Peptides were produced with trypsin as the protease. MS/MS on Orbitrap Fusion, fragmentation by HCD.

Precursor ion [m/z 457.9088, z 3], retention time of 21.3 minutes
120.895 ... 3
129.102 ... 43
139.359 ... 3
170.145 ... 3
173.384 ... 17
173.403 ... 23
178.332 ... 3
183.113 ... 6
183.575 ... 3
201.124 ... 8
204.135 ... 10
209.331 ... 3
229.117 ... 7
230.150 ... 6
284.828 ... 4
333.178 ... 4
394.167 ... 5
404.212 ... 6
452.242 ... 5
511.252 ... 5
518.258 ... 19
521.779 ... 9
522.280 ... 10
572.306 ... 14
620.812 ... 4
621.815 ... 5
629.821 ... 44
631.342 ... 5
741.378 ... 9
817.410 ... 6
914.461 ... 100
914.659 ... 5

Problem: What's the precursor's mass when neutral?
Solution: Mass (neutral) 1370.705 Da, computed as (m/z − 1.00728) × 3.

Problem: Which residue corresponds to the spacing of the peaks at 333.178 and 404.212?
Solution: The two peaks differ by 71.034; this matches alanine (A), residue mass 71.037.

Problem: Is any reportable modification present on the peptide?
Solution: No.

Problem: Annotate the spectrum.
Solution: 204.135 (y2+ +GK) | 333.178 (y3+ +E) | 404.212 (y4+ +A) | 518.258 (y5+ +N) | 631.342 (y6+ +I) | 817.410 (y8+ +GE) | 914.461 (y9+ +P) | 521.779 (y10++ +K) | 572.306 (y11++ +T) | 629.821 (y12++ +D) | 229.117 (b2+ +LD) | 741.378 (b7+) | 129.102 (y1-H2O+) | 620.812 (y12-H2O++) | 201.124 (a2+) | 230.150 (TK internal) | 511.252 (PGEIN internal) | 522.280 (y10++ iso1)

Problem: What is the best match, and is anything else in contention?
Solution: LDTKPGEINAEGK (near certain)

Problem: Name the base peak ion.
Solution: At m/z 914.461 the ion is y9+, which denotes the last 9 residues (PGEINAEGK), charge 1+.